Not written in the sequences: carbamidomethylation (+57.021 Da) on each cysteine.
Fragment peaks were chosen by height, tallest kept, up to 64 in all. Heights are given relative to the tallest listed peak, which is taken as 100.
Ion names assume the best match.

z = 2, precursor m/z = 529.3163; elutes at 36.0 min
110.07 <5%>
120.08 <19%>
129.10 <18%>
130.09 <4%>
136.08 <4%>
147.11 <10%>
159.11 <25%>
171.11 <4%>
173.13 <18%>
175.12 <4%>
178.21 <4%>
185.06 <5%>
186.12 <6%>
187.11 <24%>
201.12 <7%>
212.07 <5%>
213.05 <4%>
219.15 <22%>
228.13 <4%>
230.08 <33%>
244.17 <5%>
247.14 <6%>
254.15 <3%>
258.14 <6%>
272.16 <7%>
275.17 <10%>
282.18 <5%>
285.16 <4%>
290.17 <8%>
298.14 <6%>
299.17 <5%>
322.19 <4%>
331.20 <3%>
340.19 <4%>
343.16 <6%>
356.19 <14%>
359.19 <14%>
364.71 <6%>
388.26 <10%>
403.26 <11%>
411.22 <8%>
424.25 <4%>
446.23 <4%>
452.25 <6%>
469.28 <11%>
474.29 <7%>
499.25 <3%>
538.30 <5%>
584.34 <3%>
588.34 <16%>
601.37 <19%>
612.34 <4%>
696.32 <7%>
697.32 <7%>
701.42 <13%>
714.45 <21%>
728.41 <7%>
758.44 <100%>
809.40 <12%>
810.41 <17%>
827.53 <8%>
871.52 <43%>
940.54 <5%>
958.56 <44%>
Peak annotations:
ion	m/z
y7	758.44
y9	958.56
y8	871.52
a2	159.11
b2	187.11
y1-H2O	129.10
int. SI-CO	173.13
y5	588.34
int. GLNA	356.19
y6	701.42
y3	403.26
y1	147.11
y2	290.17
y2-H2O	272.16
y4	474.29
int. SI	201.12
int. SIG	258.14
int. LNA	299.17
b3-H2O	282.18
y9-H2O	940.54
int. GLN	285.16
int. IG	171.11
int. LN	228.13
y1-NH3	130.09
b6	584.34
Proposed peptide: VSIGLNALE(me)K (probable)
PTMs: methylation on E9
Elemental formula: C47H84N12O15
Precursor error: +0.1 ppm
Protein match: Allergen V5/Tpx-1 family protein (Fjoh_4541, A5FB75)
Neutral mass: 1056.618 Da
Order not fixed by the main ion series: none

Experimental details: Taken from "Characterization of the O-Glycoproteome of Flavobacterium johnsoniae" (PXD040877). Taxonomy: Flavobacterium johnsoniae UW101. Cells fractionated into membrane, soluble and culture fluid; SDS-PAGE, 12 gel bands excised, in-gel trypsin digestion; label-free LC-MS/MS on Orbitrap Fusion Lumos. Conditions of this sample: strain: UW101; extract: SDS-PAGE gel bands, trypsin digest. Digestion was done with trypsin. The data come from Orbitrap Fusion Lumos.